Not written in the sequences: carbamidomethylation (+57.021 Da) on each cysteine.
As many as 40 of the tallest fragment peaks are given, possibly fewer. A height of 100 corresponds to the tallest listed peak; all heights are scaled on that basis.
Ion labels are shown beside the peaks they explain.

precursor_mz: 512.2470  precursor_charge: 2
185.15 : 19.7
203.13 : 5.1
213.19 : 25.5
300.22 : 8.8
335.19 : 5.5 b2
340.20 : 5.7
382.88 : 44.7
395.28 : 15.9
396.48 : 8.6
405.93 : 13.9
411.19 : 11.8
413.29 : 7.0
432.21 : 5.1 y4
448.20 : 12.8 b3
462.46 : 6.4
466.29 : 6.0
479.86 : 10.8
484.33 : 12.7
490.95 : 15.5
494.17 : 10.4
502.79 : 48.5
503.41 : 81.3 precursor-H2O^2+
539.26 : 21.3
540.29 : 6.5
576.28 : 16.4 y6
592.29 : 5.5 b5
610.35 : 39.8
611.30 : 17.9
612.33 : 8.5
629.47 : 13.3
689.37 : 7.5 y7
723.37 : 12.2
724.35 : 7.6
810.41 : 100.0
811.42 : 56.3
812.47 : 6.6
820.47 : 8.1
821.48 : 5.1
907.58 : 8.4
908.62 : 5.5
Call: [+43.0058]-YQLGSGEAR
Estimated confidence: 35%
Lower-ranked matches: none of these, 65%
Measured neutral mass: 1022.479 Da

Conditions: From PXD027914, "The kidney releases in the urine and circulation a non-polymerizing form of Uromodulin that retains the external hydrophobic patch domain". Species sampled: Homo sapiens. Sample conditions: method: Orbitrap Fusion Lumos, trypsin digest, CID. The peptides come from proteins digested with trypsin. Acquired with CID fragmentation. Expect fragment mass errors of up to 0.5 m/z.